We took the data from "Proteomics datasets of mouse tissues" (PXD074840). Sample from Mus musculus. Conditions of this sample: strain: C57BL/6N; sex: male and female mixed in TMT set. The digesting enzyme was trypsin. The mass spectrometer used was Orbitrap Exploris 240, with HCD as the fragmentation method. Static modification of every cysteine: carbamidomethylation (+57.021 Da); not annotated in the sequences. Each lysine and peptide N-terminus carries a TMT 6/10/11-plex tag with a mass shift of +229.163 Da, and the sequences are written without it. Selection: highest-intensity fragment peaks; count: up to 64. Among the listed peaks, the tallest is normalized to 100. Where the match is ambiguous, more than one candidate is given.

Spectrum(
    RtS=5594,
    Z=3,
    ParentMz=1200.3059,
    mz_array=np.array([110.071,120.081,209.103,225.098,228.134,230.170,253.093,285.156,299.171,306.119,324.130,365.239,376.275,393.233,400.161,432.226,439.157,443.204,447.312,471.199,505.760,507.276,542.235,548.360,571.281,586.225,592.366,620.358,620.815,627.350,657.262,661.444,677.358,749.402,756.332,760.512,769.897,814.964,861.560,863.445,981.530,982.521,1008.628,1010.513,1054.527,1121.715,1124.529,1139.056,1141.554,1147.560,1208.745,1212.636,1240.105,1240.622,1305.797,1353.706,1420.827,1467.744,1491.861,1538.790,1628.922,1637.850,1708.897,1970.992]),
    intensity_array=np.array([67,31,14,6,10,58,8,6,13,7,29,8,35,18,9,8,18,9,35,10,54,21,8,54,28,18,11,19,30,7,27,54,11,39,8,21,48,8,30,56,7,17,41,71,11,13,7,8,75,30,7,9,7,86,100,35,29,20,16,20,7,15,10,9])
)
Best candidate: YNLENFMVINAVAFDHADPSIFTVLTAK
ID confidence: 99%
Calculated monoisotopic mass: 3597.8947 Da; Precursor error: +0.3 ppm; Cleavages seen: 26 of 27; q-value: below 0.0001; Organism: Mus musculus; Order not shown by the fragments: F14-D15
Annotated peaks: 110.071 [H immonium], 120.081 [F immonium], 209.103 [internal HA], 225.098 [internal DH-CO], 228.134 [internal NL], 230.170 [intact tag], 253.093 [internal DH], 285.156 [internal NAV], 299.171 [internal INA], 324.130 [internal DHA], 365.239 [a1], 376.275 [y1], 393.233 [b1], 400.161 [internal FDH], 439.157 [internal DHAD], 447.312 [y2], 471.199 [internal AFDH], 507.276 [b2], 548.360 [y3], 592.366 [a3], 620.358 [b3], 661.444 [y4], 749.402 [b4], 760.512 [y5], 814.964 [y13++], 861.560 [y6], 863.445 [b5], 981.530 [y16++], 982.521 [a6], 1008.628 [y7], 1010.513 [b6], 1054.527 [b16++], 1121.715 [y8], 1124.529 [b7-NH3], 1139.056 [b18-NH3++], 1141.554 [b7], 1147.560 [b18++], 1208.745 [y9], 1212.636 [a8], 1240.622 [b8], 1305.797 [y10], 1353.706 [b9], 1420.827 [y11], 1467.744 [b10], 1491.861 [y12], 1538.790 [b11], 1628.922 [y13], 1637.850 [b12], 1708.897 [b13], 1970.992 [b15]